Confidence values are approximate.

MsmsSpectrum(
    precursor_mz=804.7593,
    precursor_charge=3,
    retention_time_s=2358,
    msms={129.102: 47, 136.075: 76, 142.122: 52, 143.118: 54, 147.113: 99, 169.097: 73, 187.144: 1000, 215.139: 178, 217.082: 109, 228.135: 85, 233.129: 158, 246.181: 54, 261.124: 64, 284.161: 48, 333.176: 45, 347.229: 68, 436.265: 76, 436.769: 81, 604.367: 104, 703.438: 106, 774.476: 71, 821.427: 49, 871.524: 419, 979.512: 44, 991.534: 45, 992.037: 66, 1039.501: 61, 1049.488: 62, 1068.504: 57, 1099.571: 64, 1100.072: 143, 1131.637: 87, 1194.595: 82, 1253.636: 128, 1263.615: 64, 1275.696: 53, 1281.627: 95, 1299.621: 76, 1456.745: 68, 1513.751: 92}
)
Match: no reliable match

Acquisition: Proteolysis: trypsin. Data were collected on Q Exactive.